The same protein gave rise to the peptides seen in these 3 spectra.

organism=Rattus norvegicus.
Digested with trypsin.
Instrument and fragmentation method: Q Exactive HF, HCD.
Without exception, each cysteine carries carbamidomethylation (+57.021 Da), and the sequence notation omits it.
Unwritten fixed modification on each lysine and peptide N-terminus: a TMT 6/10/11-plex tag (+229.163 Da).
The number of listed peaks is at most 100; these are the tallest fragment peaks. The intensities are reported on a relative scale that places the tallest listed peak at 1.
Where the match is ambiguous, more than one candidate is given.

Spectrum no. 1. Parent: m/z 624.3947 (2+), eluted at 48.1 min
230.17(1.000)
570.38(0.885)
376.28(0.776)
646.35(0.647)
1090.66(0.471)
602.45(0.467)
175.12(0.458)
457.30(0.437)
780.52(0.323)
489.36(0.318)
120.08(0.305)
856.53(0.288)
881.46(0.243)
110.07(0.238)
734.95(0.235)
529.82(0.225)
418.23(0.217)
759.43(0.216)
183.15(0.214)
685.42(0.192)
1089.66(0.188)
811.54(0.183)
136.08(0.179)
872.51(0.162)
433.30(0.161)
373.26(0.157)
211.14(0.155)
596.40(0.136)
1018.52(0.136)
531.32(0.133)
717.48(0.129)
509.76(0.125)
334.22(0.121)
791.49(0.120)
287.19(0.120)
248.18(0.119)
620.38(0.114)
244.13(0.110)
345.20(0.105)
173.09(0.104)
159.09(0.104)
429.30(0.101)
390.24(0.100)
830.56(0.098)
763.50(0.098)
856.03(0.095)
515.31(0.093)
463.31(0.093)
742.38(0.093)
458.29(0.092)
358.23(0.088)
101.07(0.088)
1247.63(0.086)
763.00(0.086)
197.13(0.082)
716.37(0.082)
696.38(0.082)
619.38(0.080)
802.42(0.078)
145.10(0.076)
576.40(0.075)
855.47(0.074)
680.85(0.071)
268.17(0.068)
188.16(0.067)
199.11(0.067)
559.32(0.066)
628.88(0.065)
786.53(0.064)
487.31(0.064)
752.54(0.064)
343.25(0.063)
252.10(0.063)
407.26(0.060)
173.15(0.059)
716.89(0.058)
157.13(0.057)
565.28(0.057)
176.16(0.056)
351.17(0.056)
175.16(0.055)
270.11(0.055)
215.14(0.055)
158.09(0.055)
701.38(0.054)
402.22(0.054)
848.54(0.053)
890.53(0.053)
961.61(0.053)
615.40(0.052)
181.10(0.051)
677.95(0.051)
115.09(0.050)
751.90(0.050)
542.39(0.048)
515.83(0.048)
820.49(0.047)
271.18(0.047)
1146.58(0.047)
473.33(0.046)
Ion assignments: 376.28 (y1), 489.36 (y2), 602.45 (y3), 717.48 (y4), 830.56 (y5), 961.61 (y6), 287.19 (b1), 418.23 (b2), 531.32 (b3), 646.35 (b4), 759.43 (b5), 872.51 (b6), 407.26 (y5-NH3++), 390.24 (a2), 615.40 (parent-H2O++), 230.17 (cleaved tag)
Rank 1: GMLDLLK
ID confidence: 0.99
Alternatives: none close

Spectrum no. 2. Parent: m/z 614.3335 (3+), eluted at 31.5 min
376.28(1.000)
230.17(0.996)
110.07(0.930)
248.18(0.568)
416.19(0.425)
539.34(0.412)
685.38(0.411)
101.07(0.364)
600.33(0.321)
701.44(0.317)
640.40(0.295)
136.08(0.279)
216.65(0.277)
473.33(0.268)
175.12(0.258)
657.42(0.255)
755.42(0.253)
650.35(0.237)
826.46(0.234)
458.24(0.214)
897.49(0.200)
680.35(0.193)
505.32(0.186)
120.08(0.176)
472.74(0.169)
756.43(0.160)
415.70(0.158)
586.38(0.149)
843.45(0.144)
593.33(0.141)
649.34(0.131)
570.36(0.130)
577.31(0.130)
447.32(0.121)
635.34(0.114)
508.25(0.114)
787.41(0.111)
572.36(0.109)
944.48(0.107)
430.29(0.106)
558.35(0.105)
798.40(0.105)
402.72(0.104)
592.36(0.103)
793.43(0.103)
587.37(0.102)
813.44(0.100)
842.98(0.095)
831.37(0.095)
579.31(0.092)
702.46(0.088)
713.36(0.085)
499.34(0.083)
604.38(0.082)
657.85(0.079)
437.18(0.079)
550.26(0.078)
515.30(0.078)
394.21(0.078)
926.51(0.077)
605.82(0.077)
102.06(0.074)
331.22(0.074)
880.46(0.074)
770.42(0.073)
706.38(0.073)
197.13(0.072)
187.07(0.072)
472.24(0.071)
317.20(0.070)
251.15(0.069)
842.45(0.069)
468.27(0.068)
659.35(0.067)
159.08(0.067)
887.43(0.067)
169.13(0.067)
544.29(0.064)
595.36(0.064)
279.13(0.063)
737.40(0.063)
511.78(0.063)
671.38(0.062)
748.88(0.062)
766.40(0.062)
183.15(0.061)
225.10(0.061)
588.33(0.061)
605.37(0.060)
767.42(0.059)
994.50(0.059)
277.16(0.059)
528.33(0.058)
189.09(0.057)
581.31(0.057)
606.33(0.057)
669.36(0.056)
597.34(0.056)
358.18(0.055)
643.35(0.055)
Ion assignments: 175.12 (y1), 588.33 (y4), 685.38 (y5), 813.44 (y6), 926.51 (y7), 713.36 (y11++), 579.31 (b2), 650.35 (b3), 787.41 (b4), 394.21 (b4++), 458.24 (b5++), 101.07 (imm Q), 110.07 (imm H), 136.08 (imm Y), 230.17 (cleaved tag)
Rank 1: WYAHQLQPIHYR
ID confidence: 0.99
Alternatives: none close

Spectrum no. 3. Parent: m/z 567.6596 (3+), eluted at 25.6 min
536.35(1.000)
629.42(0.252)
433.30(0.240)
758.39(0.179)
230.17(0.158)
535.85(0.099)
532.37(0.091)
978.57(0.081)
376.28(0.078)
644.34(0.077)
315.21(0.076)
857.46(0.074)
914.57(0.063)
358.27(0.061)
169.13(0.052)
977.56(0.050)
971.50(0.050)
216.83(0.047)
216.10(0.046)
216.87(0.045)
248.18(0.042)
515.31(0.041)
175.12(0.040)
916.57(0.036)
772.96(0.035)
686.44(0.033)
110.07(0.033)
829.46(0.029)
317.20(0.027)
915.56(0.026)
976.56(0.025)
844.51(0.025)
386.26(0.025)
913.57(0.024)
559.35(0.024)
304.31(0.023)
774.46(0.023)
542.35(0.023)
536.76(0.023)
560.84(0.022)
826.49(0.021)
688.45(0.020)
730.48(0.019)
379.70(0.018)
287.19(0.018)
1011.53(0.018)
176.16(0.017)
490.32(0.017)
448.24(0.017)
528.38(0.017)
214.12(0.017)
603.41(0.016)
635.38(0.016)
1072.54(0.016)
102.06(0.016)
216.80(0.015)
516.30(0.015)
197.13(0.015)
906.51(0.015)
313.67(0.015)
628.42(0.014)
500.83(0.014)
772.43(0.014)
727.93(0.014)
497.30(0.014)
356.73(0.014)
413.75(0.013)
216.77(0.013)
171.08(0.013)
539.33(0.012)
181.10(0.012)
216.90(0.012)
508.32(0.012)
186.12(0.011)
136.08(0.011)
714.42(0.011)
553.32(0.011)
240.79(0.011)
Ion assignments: 376.28 (y1), 433.30 (y2), 532.37 (y3), 629.42 (y4), 315.21 (y4++), 844.51 (y6), 317.20 (b1), 515.31 (b3), 644.34 (b4), 758.39 (b5), 857.46 (b6), 971.50 (b7), 1072.54 (b8), 358.27 (y1-H2O), 356.73 (y5-H2O++), 826.49 (y6-H2O), 413.75 (y6-H2O++), 497.30 (b3-H2O), 386.26 (a2), 829.46 (a6), 102.06 (imm E), 230.17 (cleaved tag)
Rank 1: SPTENVNTPVGK
ID confidence: 0.99
Alternatives: none close

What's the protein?
MAP kinase-activating death domain protein (Madd, O08873).